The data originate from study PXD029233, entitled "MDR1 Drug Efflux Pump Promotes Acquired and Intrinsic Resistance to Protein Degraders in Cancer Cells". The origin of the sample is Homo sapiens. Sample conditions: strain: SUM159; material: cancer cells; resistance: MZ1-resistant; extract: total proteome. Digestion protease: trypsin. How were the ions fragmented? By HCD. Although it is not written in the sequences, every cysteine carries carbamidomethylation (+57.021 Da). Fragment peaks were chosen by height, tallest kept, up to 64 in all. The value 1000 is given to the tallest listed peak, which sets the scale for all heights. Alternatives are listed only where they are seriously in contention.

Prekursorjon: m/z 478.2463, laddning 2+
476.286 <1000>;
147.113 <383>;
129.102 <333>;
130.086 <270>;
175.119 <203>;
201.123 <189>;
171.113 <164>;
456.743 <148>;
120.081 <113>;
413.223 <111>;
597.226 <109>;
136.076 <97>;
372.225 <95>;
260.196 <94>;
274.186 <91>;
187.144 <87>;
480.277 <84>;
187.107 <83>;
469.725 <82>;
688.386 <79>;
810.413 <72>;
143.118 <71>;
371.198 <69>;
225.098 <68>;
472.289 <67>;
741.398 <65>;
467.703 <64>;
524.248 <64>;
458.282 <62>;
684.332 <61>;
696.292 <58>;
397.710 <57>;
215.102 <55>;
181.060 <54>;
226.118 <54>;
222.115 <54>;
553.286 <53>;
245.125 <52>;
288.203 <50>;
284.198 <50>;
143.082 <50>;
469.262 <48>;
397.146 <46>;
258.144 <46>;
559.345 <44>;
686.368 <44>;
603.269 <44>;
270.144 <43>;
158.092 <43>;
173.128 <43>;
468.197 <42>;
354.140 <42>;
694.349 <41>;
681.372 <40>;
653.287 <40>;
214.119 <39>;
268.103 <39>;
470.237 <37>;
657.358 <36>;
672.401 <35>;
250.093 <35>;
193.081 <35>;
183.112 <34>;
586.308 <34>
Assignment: [Carbamyl]-SHEAEVLK
Est. probability: 90%
Modifications: carbamylation on the N-terminus
Elemental formula: C40H66N12O15
Calculated monoisotopic mass: 954.4771 Da
Precursor mass error: +1.0 ppm
Matched intensity: 28%
Bonds covered: 6 of 7
From protein: Stathmin (STMN1, P16949)
Position in protein: 63-70
Precursor neutral mass: 954.478 Da
Stretches of unproven order: A4-E5
Assigned peaks: y1-H2O+ at 129.102; y1-NH3+ at 130.086; y1+ at 147.113; b2-H2O+ at 250.093; y2+ at 260.196; b2+ at 268.103; b3+ at 397.146; y7++ at 413.223; precursor-NH3++ at 469.725; y5+ at 559.345; b5+ at 597.226; y6+ at 688.386; b6+ at 696.292